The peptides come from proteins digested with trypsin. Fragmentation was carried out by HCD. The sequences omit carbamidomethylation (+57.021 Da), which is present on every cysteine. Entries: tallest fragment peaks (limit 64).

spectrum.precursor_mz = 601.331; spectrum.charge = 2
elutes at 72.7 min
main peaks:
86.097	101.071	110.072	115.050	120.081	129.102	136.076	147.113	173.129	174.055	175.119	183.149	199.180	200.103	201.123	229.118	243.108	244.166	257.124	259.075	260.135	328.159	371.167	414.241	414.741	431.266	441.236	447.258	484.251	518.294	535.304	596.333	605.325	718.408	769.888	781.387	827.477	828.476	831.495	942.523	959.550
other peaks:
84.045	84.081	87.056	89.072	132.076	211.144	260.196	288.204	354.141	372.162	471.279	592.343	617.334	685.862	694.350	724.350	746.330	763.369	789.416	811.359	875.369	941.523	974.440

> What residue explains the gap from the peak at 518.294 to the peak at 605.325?
A difference of 87.031 is observed; it matches serine (S), residue mass 87.032.

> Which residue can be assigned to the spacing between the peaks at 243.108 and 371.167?
The peaks are 128.059 apart, matching glutamine (Q) with residue mass 128.059.

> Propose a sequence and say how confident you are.
(carb)-AQQLLSSGNLK - confident

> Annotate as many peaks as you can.
147.113  y(1)
260.196  y(2)
518.294  y(5)
605.325  y(6)
718.408  y(7)
831.495  y(8)
959.550  y(9)
115.050  b(1)
243.108  b(2)
371.167  b(3)
484.251  b(4)
129.102  y(1)-H2O
942.523  y(9)-NH3
535.304  y(10)-H2O++
354.141  b(3)-NH3
87.056  a(1)
173.129  internal LS-CO
201.123  internal LS
257.124  internal QQ
84.045  imm(Q-NH3)
84.081  imm(K-NH3)
86.097  imm(L/I)
101.071  imm(Q)

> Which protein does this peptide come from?
Lysine-specific demethylase 5B (KDM5B, Q9UGL1), residues 1266 to 1276.

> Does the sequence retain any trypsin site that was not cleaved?
The peptide contains none.

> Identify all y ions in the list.
y1, y2, y5, y6, y7, y8 and y9.

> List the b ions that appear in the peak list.
b1, b2, b3 and b4.